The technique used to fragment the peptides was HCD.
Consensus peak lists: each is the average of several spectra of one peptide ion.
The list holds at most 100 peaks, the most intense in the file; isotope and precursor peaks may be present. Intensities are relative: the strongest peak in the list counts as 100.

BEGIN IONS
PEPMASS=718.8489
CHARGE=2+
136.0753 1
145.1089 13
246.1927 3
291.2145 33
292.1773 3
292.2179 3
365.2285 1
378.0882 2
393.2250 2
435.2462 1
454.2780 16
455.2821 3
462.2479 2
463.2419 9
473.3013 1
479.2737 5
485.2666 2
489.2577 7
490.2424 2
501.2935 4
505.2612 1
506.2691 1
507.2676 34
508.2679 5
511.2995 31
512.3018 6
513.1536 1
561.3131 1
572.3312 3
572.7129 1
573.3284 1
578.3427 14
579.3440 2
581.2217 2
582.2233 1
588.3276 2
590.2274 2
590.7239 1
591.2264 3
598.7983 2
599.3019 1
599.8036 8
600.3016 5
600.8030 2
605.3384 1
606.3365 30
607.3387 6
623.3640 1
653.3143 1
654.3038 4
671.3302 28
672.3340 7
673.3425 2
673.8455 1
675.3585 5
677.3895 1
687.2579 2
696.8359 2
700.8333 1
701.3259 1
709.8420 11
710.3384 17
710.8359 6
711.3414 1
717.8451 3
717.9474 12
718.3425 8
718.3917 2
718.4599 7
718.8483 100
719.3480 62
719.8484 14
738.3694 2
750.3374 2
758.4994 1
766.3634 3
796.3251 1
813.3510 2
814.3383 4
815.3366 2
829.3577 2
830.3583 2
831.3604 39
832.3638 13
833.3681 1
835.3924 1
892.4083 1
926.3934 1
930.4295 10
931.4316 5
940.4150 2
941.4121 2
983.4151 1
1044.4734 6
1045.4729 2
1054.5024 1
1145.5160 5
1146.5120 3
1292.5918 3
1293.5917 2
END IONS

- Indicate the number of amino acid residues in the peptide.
  Residue count: 9.

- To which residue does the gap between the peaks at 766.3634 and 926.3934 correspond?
  The residue mass of cysteine (C) with carbamidomethylation is 160.0306, which matches the gap of 160.0300.

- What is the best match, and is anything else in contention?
  [iTRAQ4plex]-FTNVC[Carbamidomethyl]C[Carbamidomethyl]GYK[iTRAQ4plex] 99%

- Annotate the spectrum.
    291.21 y1
  454.28 y2
  511.30 y3
  671.33 y4
  831.36 y5
  930.43 y6
  1044.47 y7
  1145.52 y8
  292.18 b1
  393.23 b2
  507.27 b3
  606.34 b4
  766.36 b5
  926.39 b6
  983.42 b7
  653.31 y4-H2O
  654.30 y4-NH3
  814.34 y5-NH3
  489.26 b3-H2O
  490.24 b3-NH3
  588.33 b4-H2O
  365.23 a2
  479.27 a3
  578.34 a4
  738.37 a5
  709.84 precursor-H2O++
  710.34 precursor-NH3++
  718.85 precursor++
  378.09 C[Carbamidomethyl]C[Carbamidomethyl]G internal
  136.08 Imm-Y
  145.11 tag ion
  292.22 y1 isotope
  455.28 y2 isotope
  508.27 b3 isotope
  512.30 y3 isotope
  579.34 a4 isotope
  607.34 b4 isotope
  672.33 y4 isotope
  673.34 y4 2nd isotope
  710.84 precursor-NH3++ isotope
  711.34 precursor-NH3++ 2nd isotope
  719.35 precursor++ isotope
  719.85 precursor++ 2nd isotope
  815.34 y5-NH3 isotope
  832.36 y5 isotope
  833.37 y5 2nd isotope
  931.43 y6 isotope
  1045.47 y7 isotope
  1146.51 y8 isotope

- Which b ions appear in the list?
  b1, b2, b3, b4, b5, b6 and b7.

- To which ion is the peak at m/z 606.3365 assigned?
  What appears at m/z 606.3365 is b4, namely the first 4 residues (FTNV), charge 1+.

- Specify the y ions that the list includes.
  y1, y2, y3, y4, y5, y6, y7 and y8.